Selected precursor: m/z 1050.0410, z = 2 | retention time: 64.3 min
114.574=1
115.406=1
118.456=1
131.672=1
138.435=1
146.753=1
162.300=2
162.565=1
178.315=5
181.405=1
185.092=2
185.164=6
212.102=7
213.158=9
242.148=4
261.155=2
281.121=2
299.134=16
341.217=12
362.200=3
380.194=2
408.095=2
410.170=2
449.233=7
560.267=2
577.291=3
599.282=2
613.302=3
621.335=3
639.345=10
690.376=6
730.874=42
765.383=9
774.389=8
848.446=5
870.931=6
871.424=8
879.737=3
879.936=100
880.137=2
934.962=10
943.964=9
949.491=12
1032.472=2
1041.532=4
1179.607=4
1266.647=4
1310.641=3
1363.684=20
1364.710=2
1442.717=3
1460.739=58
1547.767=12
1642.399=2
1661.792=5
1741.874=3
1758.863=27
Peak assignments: y17(2+) at 879.936 | y14 at 1460.739 | y14(2+) at 730.874 | y17 at 1758.863 | y13 at 1363.684 | internal PNS at 299.134 | b3 at 341.217 | y15 at 1547.767 | y9 at 949.491 | b6 at 639.345 | y18-18(2+) at 934.962 | y18(2+) at 943.964 | y15-18(2+) at 765.383 | b2 at 213.158 | y17-17(2+) at 871.424 | y15(2+) at 774.389 | internal PN at 212.102 | y4 at 449.233 | a2 at 185.164 | y17-18(2+) at 870.931 | y6 at 690.376 | y8 at 848.446 | internal LQ at 242.148 | y11 at 1179.607 | precursor-17(2+) at 1041.532 | y5 at 577.291 | y3 at 362.200 | b6-18 at 621.335 | y14-18 at 1442.717 | internal PPSMVT at 613.302 | y5-17 at 560.267 | y2 at 261.155 | internal PNS-18 at 281.121 | internal SP at 185.092
Interpretation: VLQPNSPPSMVTSALQSTNK
Posterior probability: 0.99
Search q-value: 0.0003 | Observed mass: 2098.067 Da

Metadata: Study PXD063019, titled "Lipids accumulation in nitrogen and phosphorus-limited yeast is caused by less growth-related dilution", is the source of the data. The study's record names Yarrowia lipolytica and Rhodotorula toruloides. Cryomilled cells lysed in SDS, reduced, NEM-alkylated, methanol-chloroform precipitated, UPS2 spiked, LysC/trypsin digested, medium-pH reverse-phase fractionated into 24 fractions; label-free DDA on nLC-1200 with Orbitrap Fusion Lumos, 90-min gradient. The sample: strain: IFO0880; material: cells; method: label-free data-dependent acquisition, Orbitrap Fusion Lumos. Proteins were digested with trypsin. Frag. method: HCD.